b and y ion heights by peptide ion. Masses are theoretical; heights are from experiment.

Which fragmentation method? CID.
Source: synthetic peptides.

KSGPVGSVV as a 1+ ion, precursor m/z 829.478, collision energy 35
712.399		100 b8
614.351		34 y7
613.330		25 b7
557.329		22 y6
469.277		21 b5
701.383		19 y8
526.298		14 b6
370.208		3 b4
361.208		1 y4
460.277		1 y5
273.156		1 b3
304.187		1 y3

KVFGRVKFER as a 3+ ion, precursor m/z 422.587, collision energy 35
519.796		100 y8++
569.330		98 y9++
546.322		6 b9++
446.262		6 y7++
175.119		5 y1
451.230		2 y3
408.266		2 b7++
228.171		1 b2
579.325		1 y4
304.162		1 y2
678.393		1 y5
588.362		1 b5
294.684		1 b5++
226.119		1 y3++
375.239		1 b3
339.700		1 y5++
687.430		1 b6
432.261		1 b4
290.166		1 y4++
344.219		1 b6++
834.494		1 y6
815.525		1 b7
891.516		1 y7
962.593		1 b8
188.123		1 b3++

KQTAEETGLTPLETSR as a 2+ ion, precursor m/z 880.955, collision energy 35
702.354		100 y13++
702.378		100 y6
803.426		60 y7
973.531		57 y9
1074.579		55 y10
1203.622		39 y11
1059.532		36 b10
1504.749		35 y14
958.484		27 b9
1332.664		23 y12
1403.701		18 y13
916.510		13 y8
788.378		13 b7
687.331		12 b6
363.199		9 y3
816.907		7 y15++
1398.711		7 b13
492.241		7 y4
845.400		7 b8
558.288		6 b5
1632.807		5 y15
1269.668		4 b12
429.246		3 b4
605.325		2 y5
257.161		2 b2
358.208		2 b3
1499.759		2 b14
1586.791		1 b15
262.151		1 y2
530.269		1 b10++
750.383		1 b14++
793.899		1 b15++
1156.584		1 b11
487.269		1 y9++
458.759		1 y8++
423.204		1 b8++
635.338		1 b12++
602.314		1 y11++
578.796		1 b11++

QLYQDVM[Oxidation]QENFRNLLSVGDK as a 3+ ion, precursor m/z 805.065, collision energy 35
940.962		100 y16++
833.914		78 y14++
760.397		25 y13++
696.367		17 y12++
505.262		12 y5
618.346		8 y6
731.430		8 y7
574.825		8 y10++
405.213		7 b3
501.291		5 y9++
1134.042		4 b19++
319.161		4 y3
418.230		3 y4
845.473		3 y8
1143.065		2 y19++
1001.574		2 y9
242.150		2 b2
533.272		2 b4
1022.461		1 b8
747.367		1 b6
954.967		1 b15++
784.862		1 b12++
1148.642		1 y10
648.299		1 b5
1076.528		1 b18++
1151.504		1 b9
262.140		1 y2
841.883		1 b13++
1265.547		1 b10
894.403		1 b7
1262.685		1 y11
366.219		1 y7++
1412.615		1 b11
1391.728		1 y12

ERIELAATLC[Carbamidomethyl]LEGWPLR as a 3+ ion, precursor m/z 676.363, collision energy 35
821.917		100 b14++
385.256		54 y3
658.345		53 y11++
628.357		28 y5
571.335		23 y4
728.877		17 b13++
757.399		16 y6
700.366		13 b12++
926.985		12 b16++
635.845		12 b11++
870.443		9 b15++
870.483		9 y7
572.303		9 y9++
641.362		9 b5
1030.514		9 y8
884.484		8 b8
622.826		8 y10++
783.436		7 b7
499.287		6 b9++
515.761		5 y8++
997.568		5 b9
712.399		4 b6
871.469		4 y15++
693.864		4 y12++
750.406		4 y13++
288.203		3 y2
435.745		3 y7++
528.278		3 b4
1157.598		2 b10
949.519		2 y16++
442.745		2 b8++
379.203		2 y6++
399.235		1 b3
286.151		1 b2
286.171		1 y4++
392.222		1 b7++
1270.682		1 b11
1143.598		1 y9
200.121		1 b3++
1456.746		1 b13
1244.646		1 y10
321.184		1 b5++
1315.683		1 y11
1642.826		1 b14
1386.720		1 y12
1399.725		1 b12

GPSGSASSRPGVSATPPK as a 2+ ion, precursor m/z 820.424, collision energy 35
756.425		100 y8
1299.629		39 b15
341.218		26 y3
787.369		11 b9
853.478		8 y9
671.360		6 y14++
1040.512		5 b12
699.404		5 y7
699.870		5 y15++
1198.581		5 b14
698.844		4 b16++
1183.643		4 y12
747.371		3 b17++
650.318		3 b15++
1254.680		3 y13
442.266		3 y4
791.913		3 y17++
600.335		3 y6
1127.544		3 b13
627.844		2 y13++
244.166		2 y2
631.268		2 b8
1096.611		2 y11
1341.712		1 y14
548.809		1 y11++
1485.766		1 y16
592.325		1 y12++
513.303		1 y5
1009.579		1 y10
544.236		1 b7
520.760		1 b12++
1398.734		1 y15
457.204		1 b6
427.243		1 y9++
564.276		1 b13++
386.167		1 b5
471.225		1 b11++
941.444		1 b11
1396.682		1 b16
884.422		1 b10
242.114		1 b3
1493.734		1 b17
505.293		1 y10++

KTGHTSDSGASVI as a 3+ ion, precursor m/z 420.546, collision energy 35
564.768		100 b12++
515.744		74 y11++
132.102		27 y1
471.717		6 b10++
231.170		5 y2
407.688		2 b8++
318.202		1 y3
436.199		1 b9++
389.239		1 y4
364.172		1 b7++
533.293		1 y6
446.261		1 y5
1029.460		1 b11
525.278		1 b5
1030.480		1 y11
612.310		1 b6
727.337		1 b7
287.171		1 b3
212.619		1 b4++
263.143		1 b5++
230.150		1 b2
424.230		1 b4
648.320		1 y7
814.369		1 b8
735.352		1 y8
942.428		1 b10
871.390		1 b9
144.089		1 b3++
973.458		1 y10
836.400		1 y9

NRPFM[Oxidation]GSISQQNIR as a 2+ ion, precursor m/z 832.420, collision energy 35
745.364		100 b13++
745.395		100 y6
658.363		54 y5
662.308		53 b5
271.151		53 b2
1393.689		42 y12
919.445		38 b8
697.348		33 y12++
1134.536		31 b10
688.822		31 b12++
1002.533		28 y9
530.305		22 y4
1489.722		21 b13
945.511		20 y8
775.399		19 y13++
719.329		16 b6
1376.638		16 b12
402.246		15 y3
575.288		15 y10++
515.273		14 b4
1149.568		12 y10
858.479		10 y7
1262.595		10 b11
806.361		10 b7
1006.477		9 b9
368.204		9 b3
1296.636		7 y11
429.743		7 y7++
288.203		5 y2
503.742		4 b9++
460.226		3 b8++
473.259		3 y8++

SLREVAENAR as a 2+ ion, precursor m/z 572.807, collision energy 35
785.415		100 b7
788.390		100 y7
560.279		69 y5
360.199		67 y3
659.347		61 y6
970.495		47 b9
656.373		37 b6
899.458		34 b8
357.224		31 b3
486.267		29 b4
489.242		24 y4
472.749		24 y8++
175.119		21 y1
529.291		21 y9++
450.233		20 b8++
585.336		19 b5
485.751		11 b9++
201.123		9 b2
246.156		8 y2
330.177		2 y6++
393.211		2 b7++
1057.575		1 y9
944.491		1 y8
293.171		1 b5++

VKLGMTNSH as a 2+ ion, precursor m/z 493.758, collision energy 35
759.345		100 y7
646.261		32 y6
444.224		25 y8++
228.171		19 b2
458.199		16 y4
341.255		9 b3
831.439		7 b8
529.317		6 b5
589.240		4 y5
357.152		4 y3
156.077		3 y1
630.364		2 b6
380.176		2 y7++
744.407		2 b7
398.276		2 b4
416.223		2 b8++
243.109		2 y2
887.440		1 y8
295.124		1 y5++
265.162		1 b5++

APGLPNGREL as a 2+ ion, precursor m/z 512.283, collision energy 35
685.363		100 y6
339.203		31 b4
476.764		28 y9++
343.185		10 y6++
226.119		9 b3
855.468		7 y8
446.735		6 b9++
169.097		2 b2
588.310		2 y5
474.267		2 y4
798.447		1 y7
399.727		1 y7++
382.214		1 b8++
763.421		1 b8
428.238		1 y8++
436.255		1 b5
892.464		1 b9
550.298		1 b6
417.246		1 y3
261.145		1 y2
952.521		1 y9
607.320		1 b7

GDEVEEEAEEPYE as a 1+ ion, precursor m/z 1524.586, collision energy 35
1117.417		100 b10
988.374		24 b9
1377.533		15 b12
859.332		10 b8
788.294		8 b7
659.252		3 b6
530.209		1 b5
866.341		1 y7
1214.469		1 b11
995.384		1 y8
1124.427		1 y9
537.219		1 y4
1352.538		1 y11
666.262		1 y5
737.299		1 y6
1223.495		1 y10

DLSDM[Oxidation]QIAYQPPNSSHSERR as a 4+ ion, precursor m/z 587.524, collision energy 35
706.992		100 y18+++
729.348		66 y12++
764.866		47 y13++
647.816		44 y11++
890.392		42 b8
389.527		27 y10+++
486.568		25 y12+++
486.734		25 y8++
535.260		20 y9++
819.355		17 b7
639.639		12 y16+++
677.982		10 y17+++
510.247		10 y13+++
331.220		9 y2
229.118		9 b2
821.408		6 y14++
432.213		4 y11+++
175.119		3 y1
1181.514		3 b10
547.941		3 y14+++
1053.456		3 b9
460.263		2 y3
771.386		2 y6
429.712		2 y7++
744.687		2 y19+++
547.295		2 y4
684.354		2 y5
357.176		2 y9+++
316.150		2 b3
583.787		1 y10++
386.196		1 y6++
183.103		1 y4+++
431.177		1 b4
342.680		1 y5++
257.800		1 y6+++
858.418		1 y7
885.438		1 y15++
1069.513		1 y9
972.461		1 y8
274.151		1 y4++
1059.985		1 y18++
958.955		1 y16++
1008.934		1 b18++
944.413		1 b17++